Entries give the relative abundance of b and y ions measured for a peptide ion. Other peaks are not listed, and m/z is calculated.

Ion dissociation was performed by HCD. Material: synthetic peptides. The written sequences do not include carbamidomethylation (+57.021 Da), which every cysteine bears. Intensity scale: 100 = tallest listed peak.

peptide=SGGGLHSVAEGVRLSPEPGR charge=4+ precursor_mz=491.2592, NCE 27
(145.061,20%) [b2];(165.100,3%) [y3^2];(175.119,1%) [y1];(202.082,2%) [b3];(232.140,1%) [y2];
(255.127,3%) [b6^2];(259.104,1%) [b4];(278.148,2%) [y5^2];(298.643,3%) [b7^2];(329.193,22%) [y3];
(348.177,1%) [b8^2];(372.188,1%) [b5];(383.696,1%) [b9^2];(399.551,1%) [y11^3];(423.230,1%) [y12^3];
(440.905,1%) [b14^3];(448.217,1%) [b10^2];(456.253,1%) [y13^3];(456.257,1%) [y8^2];(458.236,1%) [y4];
(469.916,3%) [b15^3];(505.791,1%) [y9^2];(509.247,2%) [b6];(530.950,10%) [y15^3];(534.301,15%) [y10^2];
(545.281,1%) [b17^3];(555.289,2%) [y5];(568.644,2%) [y16^3];(587.652,8%) [y17^3];(596.279,1%) [b7];
(598.823,13%) [y11^2];(604.313,1%) [b13^2];(606.659,93%) [y18^3];(625.666,100%) [y19^3];(634.341,21%) [y12^2];
(642.321,1%) [y6];(660.855,2%) [b14^2];(683.875,6%) [y13^2];(695.347,4%) [b8];(704.371,8%) [b15^2];
(727.392,12%) [y14^2];(755.405,1%) [y7];(766.384,2%) [b9];(795.921,3%) [y15^2];(817.418,1%) [b17^2]

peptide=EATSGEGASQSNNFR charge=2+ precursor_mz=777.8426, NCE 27
(175.119,11%) [y1];(201.087,16%) [b2];(302.135,15%) [b3];(322.187,12%) [y2];(389.167,5%) [b4];
(436.230,11%) [y3];(446.188,6%) [b5];(550.273,13%) [y4];(555.252,5%) [y10^2];(575.231,12%) [b6];
(583.763,11%) [y11^2];(627.279,14%) [y12^2];(632.252,5%) [b7];(637.305,46%) [y5];(677.803,24%) [y13^2];
(703.289,9%) [b8];(713.321,3%) [y14^2];(765.364,26%) [y6];(790.321,4%) [b9];(852.396,76%) [y7];
(918.380,3%) [b10];(923.433,23%) [y8];(980.454,100%) [y9];(1109.497,23%) [y10];(1119.455,2%) [b12];
(1166.518,42%) [y11];(1253.551,27%) [y12];(1354.598,8%) [y13]

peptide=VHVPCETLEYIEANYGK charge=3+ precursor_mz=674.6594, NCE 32
(147.113,8%) [y1];(204.134,26%) [y2];(237.135,41%) [b2];(297.147,2%) [b5^2];(336.203,66%) [b3];
(361.668,4%) [b6^2];(367.198,37%) [y3];(397.706,5%) [y7^2];(412.192,18%) [b7^2];(468.734,5%) [b8^2];
(479.237,3%) [y8^2];(481.241,28%) [y4];(533.255,10%) [b9^2];(552.278,57%) [y5];(593.286,10%) [b5];
(600.301,1%) [y10^2];(614.787,3%) [b10^2];(681.320,100%) [y6];(722.329,19%) [b6];(794.404,55%) [y7];
(823.377,31%) [b7];(843.888,1%) [y14^2];(936.461,18%) [b8];(957.468,41%) [y8];(1065.503,39%) [b9];
(1086.510,22%) [y9];(1199.594,3%) [y10];(1228.567,14%) [b10];(1341.651,1%) [b11]

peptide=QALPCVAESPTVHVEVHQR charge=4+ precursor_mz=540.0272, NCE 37
(175.119,24%) [y1];(200.103,16%) [b2];(220.622,3%) [y3^2];(270.156,2%) [y4^2];(303.178,16%) [y2];
(313.187,66%) [b3];(384.212,4%) [y6^2];(401.219,13%) [y10^3];(410.240,10%) [b4];(440.236,27%) [y3];
(452.741,66%) [y7^2];(502.275,20%) [y8^2];(539.305,31%) [y4];(552.799,17%) [y9^2];(570.270,47%) [b5];
(601.325,85%) [y10^2];(615.641,2%) [y16^3];(644.841,50%) [y11^2];(668.347,74%) [y5];(669.339,38%) [b6];
(709.363,20%) [y12^2];(744.881,31%) [y13^2];(745.377,26%) [b14^2];(767.416,80%) [y6];(794.416,8%) [y14^2];
(874.431,5%) [y15^2];(904.475,100%) [y7];(1003.543,16%) [y8];(1104.591,11%) [y9];(1201.644,12%) [y10];
(1288.676,2%) [y11]